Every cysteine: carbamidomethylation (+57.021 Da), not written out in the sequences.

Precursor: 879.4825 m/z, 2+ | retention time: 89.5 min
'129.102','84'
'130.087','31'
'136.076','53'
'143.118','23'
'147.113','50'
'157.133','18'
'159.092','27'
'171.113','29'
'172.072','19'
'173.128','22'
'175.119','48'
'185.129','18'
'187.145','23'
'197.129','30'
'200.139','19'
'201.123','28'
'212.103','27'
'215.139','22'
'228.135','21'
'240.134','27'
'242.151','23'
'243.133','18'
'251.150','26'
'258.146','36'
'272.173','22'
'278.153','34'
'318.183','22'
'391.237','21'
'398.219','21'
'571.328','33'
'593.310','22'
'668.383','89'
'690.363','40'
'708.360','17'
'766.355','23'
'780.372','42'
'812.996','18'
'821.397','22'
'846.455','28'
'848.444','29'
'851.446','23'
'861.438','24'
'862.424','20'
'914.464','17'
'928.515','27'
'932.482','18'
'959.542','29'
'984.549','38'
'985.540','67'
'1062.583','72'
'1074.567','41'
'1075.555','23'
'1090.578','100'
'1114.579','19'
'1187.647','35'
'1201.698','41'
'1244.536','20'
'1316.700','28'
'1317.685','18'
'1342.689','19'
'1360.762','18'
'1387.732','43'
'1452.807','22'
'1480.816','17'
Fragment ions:
147.113,y1 +K
278.153,y2 +M
571.328,y5 +PPV
668.383,y6 +P
1074.567,y10
1316.700,y12 +EI
1387.732,y13 +A
171.113,b2 +LG
258.146,b3 +S
821.397,b8
1090.578,b11 +LGV
1187.647,b12 +P
1480.816,b15 +PPV
129.102,y1-H2O
130.087,y1-NH3
240.134,b3-H2O
143.118,a2
1062.583,a11
1452.807,a15
391.237,int(VPPP)
Proposed peptides:
* LGSIAEIDLGVPPPVMK plus a sodium ion in place of a proton (+21.982 Da), site not determined: 90%
Protein: Serrate RNA effector molecule homolog (SRRT, Q9BXP5)
Protein's organism: Homo sapiens
Neutral mass: 1756.950 Da

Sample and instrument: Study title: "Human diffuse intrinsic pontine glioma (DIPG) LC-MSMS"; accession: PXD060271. In terms of species, the sample is from Homo sapiens. The sample: material: cells; extract: anti-Flag immunoprecipitation. Digest: trypsin. Precursors were fragmented using HCD; instrument: Q Exactive HF.